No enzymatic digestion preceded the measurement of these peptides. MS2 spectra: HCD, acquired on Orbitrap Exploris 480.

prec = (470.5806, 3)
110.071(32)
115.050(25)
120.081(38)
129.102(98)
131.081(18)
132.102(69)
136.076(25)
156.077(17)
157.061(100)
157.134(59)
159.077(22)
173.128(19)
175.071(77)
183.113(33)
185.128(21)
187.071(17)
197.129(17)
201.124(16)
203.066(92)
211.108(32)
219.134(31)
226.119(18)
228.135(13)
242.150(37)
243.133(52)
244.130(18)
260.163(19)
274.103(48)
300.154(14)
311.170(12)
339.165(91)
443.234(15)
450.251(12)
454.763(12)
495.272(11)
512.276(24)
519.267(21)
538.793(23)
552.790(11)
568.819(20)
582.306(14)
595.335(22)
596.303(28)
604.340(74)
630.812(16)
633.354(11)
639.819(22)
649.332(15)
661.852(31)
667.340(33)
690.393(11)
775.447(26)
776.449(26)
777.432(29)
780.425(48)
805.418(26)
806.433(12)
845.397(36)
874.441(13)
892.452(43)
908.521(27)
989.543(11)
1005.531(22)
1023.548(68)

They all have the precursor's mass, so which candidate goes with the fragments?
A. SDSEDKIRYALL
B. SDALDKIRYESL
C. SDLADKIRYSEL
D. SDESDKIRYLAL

B, SDALDKIRYESL. The counts of b and y ions that match are 5 for A, 16 for B, 12 for C and 5 for D.

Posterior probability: 99%
Peak annotations:
mz,ion
132.10,y1+
219.13,y2+
667.34,y5+
780.43,y6+
908.52,y7+
454.76,y7++
1023.55,y8+
512.28,y8++
568.82,y9++
604.34,y10++
661.85,y11++
203.07,b2+
274.10,b3+
450.25,b8++
596.30,b10++
639.82,b11++
201.12,y2-H2O+
649.33,y5-H2O+
1005.53,y8-H2O+
595.34,y10-H2O++
630.81,b11-H2O++
175.07,a2+
157.13,int AL-CO
159.08,int DA-CO
185.13,int AL
187.07,int DA
244.13,int DK
300.15,int DAL
136.08,immonium Y